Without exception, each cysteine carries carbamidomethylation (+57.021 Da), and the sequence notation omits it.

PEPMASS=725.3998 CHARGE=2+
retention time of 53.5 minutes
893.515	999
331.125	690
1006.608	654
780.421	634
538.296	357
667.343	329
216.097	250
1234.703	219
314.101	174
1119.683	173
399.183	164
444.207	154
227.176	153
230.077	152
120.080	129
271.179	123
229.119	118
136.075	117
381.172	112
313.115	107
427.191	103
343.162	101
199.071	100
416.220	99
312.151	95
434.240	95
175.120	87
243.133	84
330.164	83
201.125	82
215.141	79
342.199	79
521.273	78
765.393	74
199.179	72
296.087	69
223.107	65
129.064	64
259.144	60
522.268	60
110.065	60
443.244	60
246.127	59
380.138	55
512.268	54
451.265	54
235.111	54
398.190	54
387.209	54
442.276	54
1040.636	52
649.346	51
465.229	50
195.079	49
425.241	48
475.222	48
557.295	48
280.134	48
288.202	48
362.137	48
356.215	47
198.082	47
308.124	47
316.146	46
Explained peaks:
- y7, 893.515
- b3, 331.125
- y8, 1006.608
- y6, 780.421
- y4, 538.296
- y5, 667.343
- b2, 216.097
- y10, 1234.703
- b3-NH3, 314.101
- y9, 1119.683
- b4, 444.207
- int LL, 227.176
- int ND, 230.077
- y2-NH3, 271.179
- int DL, 229.119
- imm Y, 136.075
- b3-H2O, 313.115
- int NDL, 343.162
- b2-NH3, 199.071
- y3-NH3, 434.240
- y1, 175.120
- int LE, 243.133
- int LES, 330.164
- int DL-CO, 201.125
- int LE-CO, 215.141
- int DLL, 342.199
- y4-NH3, 521.273
- int LL-CO, 199.179
- y3, 451.265
- b5, 557.295
- y2, 288.202
- int LLE, 356.215
ID: TNDLLLLESYLR 99%
PTMs: none | Formula: C65H108N16O21 | Precursor mass error: -1.7 ppm | Backbone bonds with an ion: 10 of 11 | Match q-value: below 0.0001

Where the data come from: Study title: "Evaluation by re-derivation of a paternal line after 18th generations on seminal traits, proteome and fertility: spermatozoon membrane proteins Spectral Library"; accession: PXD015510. Species sampled: Oryctolagus cuniculus cuniculus. Sample details: strain: paternal line R; material: spermatozoa. Digestion protease: trypsin. Instrument for these spectra: TripleTOF 5600.